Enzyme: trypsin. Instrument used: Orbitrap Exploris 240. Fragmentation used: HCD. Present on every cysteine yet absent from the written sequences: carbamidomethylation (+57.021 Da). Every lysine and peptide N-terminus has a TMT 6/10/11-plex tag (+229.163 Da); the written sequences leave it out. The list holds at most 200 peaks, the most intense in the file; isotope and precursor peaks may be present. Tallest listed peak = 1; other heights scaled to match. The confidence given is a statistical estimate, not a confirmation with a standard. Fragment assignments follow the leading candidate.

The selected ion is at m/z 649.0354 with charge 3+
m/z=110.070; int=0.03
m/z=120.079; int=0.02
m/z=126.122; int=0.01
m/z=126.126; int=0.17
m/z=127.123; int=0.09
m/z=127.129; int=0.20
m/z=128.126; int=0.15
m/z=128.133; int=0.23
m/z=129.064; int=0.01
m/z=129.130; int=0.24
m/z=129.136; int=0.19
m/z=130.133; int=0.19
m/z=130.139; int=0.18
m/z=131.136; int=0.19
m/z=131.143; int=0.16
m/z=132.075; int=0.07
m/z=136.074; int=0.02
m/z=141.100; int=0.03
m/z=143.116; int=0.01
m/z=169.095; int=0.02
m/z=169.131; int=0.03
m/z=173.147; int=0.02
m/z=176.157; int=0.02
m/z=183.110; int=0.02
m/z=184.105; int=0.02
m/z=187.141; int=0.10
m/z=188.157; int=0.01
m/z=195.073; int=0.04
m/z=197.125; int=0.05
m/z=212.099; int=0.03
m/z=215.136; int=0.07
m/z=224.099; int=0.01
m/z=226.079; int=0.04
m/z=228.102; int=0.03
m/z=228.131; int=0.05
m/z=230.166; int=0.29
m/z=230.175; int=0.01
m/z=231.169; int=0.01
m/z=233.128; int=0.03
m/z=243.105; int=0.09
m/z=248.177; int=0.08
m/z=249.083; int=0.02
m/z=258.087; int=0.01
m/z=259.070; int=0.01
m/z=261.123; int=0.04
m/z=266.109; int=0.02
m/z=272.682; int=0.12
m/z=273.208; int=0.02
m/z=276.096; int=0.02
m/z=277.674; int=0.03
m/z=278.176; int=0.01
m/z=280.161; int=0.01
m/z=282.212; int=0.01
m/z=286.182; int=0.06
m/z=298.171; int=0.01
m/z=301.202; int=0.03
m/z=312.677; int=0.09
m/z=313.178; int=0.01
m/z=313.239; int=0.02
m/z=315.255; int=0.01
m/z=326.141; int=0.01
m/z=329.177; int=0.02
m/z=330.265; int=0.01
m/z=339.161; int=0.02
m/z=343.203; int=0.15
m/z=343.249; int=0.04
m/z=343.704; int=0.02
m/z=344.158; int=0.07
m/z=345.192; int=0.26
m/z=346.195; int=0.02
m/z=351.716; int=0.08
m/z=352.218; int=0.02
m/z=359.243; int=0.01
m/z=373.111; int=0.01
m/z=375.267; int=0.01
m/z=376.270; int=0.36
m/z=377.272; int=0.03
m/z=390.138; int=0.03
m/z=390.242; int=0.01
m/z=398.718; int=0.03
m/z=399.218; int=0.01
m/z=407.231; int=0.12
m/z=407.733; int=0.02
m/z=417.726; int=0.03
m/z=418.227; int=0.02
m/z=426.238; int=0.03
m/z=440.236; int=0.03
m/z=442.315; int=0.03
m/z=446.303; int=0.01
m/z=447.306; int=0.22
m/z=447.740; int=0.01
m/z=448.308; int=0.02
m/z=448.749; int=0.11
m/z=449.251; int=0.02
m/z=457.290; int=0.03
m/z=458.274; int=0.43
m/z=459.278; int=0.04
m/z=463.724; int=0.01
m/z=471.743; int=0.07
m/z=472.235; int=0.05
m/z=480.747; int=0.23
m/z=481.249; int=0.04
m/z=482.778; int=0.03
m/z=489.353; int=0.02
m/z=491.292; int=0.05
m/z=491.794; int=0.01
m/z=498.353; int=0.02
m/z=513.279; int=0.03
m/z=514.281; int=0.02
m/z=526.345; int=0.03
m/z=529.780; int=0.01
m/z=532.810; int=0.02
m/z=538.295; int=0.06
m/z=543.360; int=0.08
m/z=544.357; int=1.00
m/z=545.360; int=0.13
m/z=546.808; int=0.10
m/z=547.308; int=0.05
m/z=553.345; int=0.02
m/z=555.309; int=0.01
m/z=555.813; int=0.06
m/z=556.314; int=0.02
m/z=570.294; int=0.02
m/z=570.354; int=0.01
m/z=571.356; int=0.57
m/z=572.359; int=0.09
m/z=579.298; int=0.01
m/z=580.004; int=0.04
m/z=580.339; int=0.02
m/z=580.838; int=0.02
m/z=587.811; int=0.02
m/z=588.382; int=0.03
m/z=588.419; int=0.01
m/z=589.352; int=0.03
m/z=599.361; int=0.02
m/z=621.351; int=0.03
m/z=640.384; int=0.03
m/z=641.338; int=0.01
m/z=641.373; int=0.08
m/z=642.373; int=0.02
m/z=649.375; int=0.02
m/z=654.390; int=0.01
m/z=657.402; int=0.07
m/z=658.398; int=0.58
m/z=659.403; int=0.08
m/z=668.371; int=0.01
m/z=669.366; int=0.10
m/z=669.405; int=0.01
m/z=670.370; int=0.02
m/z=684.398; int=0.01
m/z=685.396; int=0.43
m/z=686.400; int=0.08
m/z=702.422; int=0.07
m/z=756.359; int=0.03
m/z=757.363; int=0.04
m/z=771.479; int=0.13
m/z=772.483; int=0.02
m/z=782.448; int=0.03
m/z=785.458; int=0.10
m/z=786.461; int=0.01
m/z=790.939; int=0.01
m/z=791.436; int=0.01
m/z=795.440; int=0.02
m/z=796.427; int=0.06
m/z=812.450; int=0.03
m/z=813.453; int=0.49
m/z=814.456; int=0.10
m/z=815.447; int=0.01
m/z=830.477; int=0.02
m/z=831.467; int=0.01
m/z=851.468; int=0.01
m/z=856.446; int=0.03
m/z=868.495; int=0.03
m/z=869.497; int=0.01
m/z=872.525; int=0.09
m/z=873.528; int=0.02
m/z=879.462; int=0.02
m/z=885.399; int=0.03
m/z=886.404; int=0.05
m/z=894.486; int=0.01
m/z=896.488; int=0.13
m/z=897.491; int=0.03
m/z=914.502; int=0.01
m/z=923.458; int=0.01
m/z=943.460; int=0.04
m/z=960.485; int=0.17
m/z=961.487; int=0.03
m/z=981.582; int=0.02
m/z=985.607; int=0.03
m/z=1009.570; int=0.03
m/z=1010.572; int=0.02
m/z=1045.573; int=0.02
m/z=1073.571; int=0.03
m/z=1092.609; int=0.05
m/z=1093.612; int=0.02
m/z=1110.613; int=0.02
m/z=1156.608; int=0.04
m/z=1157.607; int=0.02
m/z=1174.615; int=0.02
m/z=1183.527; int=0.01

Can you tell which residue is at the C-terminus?
Lysine [K].

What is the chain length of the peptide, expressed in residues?
Peptide length = 13 residues.

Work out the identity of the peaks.
544.357 → y3
658.398 → y4
571.356 → b3
813.453 → b5
685.396 → b4
458.274 → b2
376.270 → y1
230.166 → intact tag
345.192 → b1
129.130 → tag reporter
128.133 → tag reporter
447.306 → y2
127.129 → tag reporter
130.133 → tag reporter
131.136 → tag reporter
129.136 → tag reporter
130.139 → tag reporter
126.126 → tag reporter
960.485 → b6
131.143 → tag reporter
128.126 → tag reporter
896.488 → b6-CH4SO
771.479 → y5
545.360 → y3 M+1
272.682 → y3++
785.458 → a5
814.456 → b5 M+1
187.141 → int(LT-CO)
127.123 → tag reporter
872.525 → y6
572.359 → b3 M+1
243.105 → int(NQ)
543.360 → a3
686.400 → b4 M+1
641.373 → y4-NH3
659.403 → y4 M+1
657.402 → a4
215.136 → int(LT)
796.427 → b5-NH3
228.131 → int(IN)
197.125 → int(LT-H2O)
261.123 → int(M[Oxidation]L)
459.278 → b2 M+1
1156.608 → b8-H2O
943.460 → b6-NH3
526.345 → y3-H2O
390.138 → int(NQM[Oxidation])
961.487 → b6 M+1
1009.570 → b7-CH4SO
1073.571 → b7
212.099 → int(NP)
640.384 → y4-H2O
897.491 → b6-CH4SO M+1
141.100 → int(PA-CO)
233.128 → int(M[Oxidation]L-CO)
985.607 → y7
377.272 → y1 M+1
448.308 → y2 M+1
772.483 → y5 M+1
184.105 → int(NP-CO)
642.373 → y4-NH3 M+1
795.440 → b5-H2O
276.096 → int(QM[Oxidation])
169.095 → int(PA)
346.195 → b1 M+1
1110.613 → b8-CH4SO
1045.573 → a7
873.528 → y6 M+1
1010.572 → b7-CH4SO M+1
1174.615 → b8
553.345 → b3-H2O
1157.607 → b8-H2O M+1
329.177 → int(TIN)
668.371 → b4-NH3
786.461 → a5 M+1
359.243 → y1-NH3
231.169 → intact tag M+1
126.122 → tag reporter

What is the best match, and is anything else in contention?
N[Deamidated]LINQM[Oxidation]LTINPAK, secure